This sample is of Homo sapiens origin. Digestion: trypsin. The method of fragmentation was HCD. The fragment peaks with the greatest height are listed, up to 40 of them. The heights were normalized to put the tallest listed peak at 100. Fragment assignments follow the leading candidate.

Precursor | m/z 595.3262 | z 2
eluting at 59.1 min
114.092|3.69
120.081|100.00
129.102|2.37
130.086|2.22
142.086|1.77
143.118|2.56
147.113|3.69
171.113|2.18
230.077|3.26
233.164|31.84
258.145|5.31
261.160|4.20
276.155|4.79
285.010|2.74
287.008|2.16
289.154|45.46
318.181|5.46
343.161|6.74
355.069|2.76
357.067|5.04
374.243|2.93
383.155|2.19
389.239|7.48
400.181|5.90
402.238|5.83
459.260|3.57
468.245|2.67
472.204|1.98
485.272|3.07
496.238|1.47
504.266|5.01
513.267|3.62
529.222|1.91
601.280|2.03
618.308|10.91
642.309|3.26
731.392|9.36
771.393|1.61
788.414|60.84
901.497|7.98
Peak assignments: 120.081 -> imm. F; 788.414 -> y7; 289.154 -> b2; 618.308 -> y5; 731.392 -> y6; 901.497 -> y8; 389.239 -> y3; 343.161 -> internal-IND; 400.181 -> internal-GIND; 402.238 -> b3; 318.181 -> internal-FIG; 258.145 -> y2-H2O; 504.266 -> y4; 276.155 -> y2; 261.160 -> a2; 147.113 -> y1; 114.092 -> a1; 459.260 -> b4; 230.077 -> internal-ND; 374.243 -> a3; 143.118 -> internal-IG-CO; 129.102 -> y1-H2O; 130.086 -> y1-NH3; 171.113 -> internal-IG; 601.280 -> y5-NH3; 472.204 -> internal-NDLE; 142.086 -> b1; 771.393 -> y7-NH3
Proposed peptide: [+42.0106]-VFIGINDLEK (very strong)
Modified residues: acetylation on the N-terminus
Formula: C55H88N12O17
Share of listed intensity explained: 84%
Measured neutral mass: 1188.638 Da
Residues the ladder does not order: none